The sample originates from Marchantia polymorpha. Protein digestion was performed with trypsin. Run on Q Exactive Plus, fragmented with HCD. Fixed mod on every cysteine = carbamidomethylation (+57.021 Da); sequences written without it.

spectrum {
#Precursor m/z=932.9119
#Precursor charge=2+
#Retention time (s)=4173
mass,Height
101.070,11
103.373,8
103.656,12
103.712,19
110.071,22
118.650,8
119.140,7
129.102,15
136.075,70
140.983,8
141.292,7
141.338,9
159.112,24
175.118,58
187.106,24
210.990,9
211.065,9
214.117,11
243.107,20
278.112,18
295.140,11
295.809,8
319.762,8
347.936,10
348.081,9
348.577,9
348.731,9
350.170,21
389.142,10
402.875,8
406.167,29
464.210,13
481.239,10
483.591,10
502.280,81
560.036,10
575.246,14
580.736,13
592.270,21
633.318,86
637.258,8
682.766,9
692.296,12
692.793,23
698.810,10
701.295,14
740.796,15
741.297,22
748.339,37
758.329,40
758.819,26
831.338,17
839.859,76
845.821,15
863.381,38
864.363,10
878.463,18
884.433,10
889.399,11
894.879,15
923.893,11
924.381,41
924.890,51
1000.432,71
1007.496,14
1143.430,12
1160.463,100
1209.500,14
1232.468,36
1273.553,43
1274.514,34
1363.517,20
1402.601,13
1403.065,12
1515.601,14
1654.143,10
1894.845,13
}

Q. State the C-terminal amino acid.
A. Arginine, R.

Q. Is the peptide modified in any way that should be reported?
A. No, nothing to report.

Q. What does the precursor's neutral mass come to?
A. It comes to 1863.809 Da, via (m/z − 1.00728) × 2.

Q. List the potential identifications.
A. SVYNQLCHDDMPMVR
ID confidence: firm

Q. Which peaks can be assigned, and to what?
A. 175.118 -> y1; 502.280 -> y4; 633.318 -> y5; 748.339 -> y6; 863.381 -> y7; 1000.432 -> y8; 1160.463 -> y9; 580.736 -> y9++; 1273.553 -> y10; 701.295 -> y11++; 758.329 -> y12++; 839.859 -> y13++; 889.399 -> y14++; 187.106 -> b2; 350.170 -> b3; 464.210 -> b4; 592.270 -> b5; 1363.517 -> b11; 1143.430 -> y9-NH3; 692.296 -> y11-H2O++; 692.793 -> y11-NH3++; 831.338 -> y13-NH3++; 575.246 -> b5-NH3; 159.112 -> a2; 923.893 -> p-H2O++; 924.381 -> p-NH3++; 243.107 -> int(NQ); 278.112 -> int(YN); 101.070 -> immonium Q; 110.071 -> immonium H; 136.075 -> immonium Y; 924.890 -> p-NH3++ iso1

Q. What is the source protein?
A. Phosphatase PP2A regulatory subunit A/Splicing factor 3B subunit 1-like HEAT repeat domain-containing protein (AXG93_4019s1070, A0A176WKD2), residues 263 to 277 (other genes whose proteins hold it: 1).